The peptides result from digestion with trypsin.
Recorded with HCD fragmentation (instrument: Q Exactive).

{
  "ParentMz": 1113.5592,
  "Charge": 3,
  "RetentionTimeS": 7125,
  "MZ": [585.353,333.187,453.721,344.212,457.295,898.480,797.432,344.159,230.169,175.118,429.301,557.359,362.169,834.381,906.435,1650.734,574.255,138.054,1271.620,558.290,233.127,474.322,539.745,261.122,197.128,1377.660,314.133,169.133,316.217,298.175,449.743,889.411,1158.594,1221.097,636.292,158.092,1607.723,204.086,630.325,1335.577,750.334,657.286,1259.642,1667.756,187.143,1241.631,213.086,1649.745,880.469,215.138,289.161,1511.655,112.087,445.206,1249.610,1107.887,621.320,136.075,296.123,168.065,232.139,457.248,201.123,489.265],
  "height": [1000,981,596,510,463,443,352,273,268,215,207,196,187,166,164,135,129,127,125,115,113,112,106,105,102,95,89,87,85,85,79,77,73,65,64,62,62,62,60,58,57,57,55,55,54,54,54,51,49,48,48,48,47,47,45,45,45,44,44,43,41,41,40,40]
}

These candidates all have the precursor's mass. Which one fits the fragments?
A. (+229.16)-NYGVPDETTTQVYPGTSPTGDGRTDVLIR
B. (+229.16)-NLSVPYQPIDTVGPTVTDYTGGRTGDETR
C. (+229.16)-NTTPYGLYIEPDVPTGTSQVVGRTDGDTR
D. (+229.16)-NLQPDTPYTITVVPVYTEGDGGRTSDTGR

The answer is D. Totals of matched b and y ions: 2 for A, 3 for B, 2 for C and 19 for D.

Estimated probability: 0.99
Identified fragments: y1 at 175.118, y2 at 232.139, y3 at 333.187, y6 at 636.292, y9 at 906.435, y9²⁺ at 453.721, y11²⁺ at 539.745, y16 at 1667.756, y16²⁺ at 834.381, y23²⁺ at 1221.097, y24²⁺ at 1271.620, y26²⁺ at 1377.660, b1 at 344.212, b2 at 457.295, b3 at 585.353, b5 at 797.432, b6 at 898.480, b8 at 1158.594, b9 at 1259.642, y1-NH3 at 158.092, y9-NH3 at 889.411, y9-NH3²⁺ at 445.206, y16-H2O at 1649.745, y16-NH3 at 1650.734, b6-H2O at 880.469, b9-H2O at 1241.631, a1 at 316.217, a2 at 429.301, a3 at 557.359, precursor-NH3³⁺ at 1107.887, internal VP-CO at 169.133, internal TI-CO at 187.143, internal VP at 197.128, internal TV at 201.123, internal PD at 213.086, internal TI at 215.138, internal PY-CO at 233.127, internal PY at 261.122, internal PDT-H2O at 296.123, internal PDT at 314.133, internal TPY-H2O at 344.159, internal TPY at 362.169, immonium R-NH3 at 112.087, immonium Y at 136.075, cleaved tag at 230.169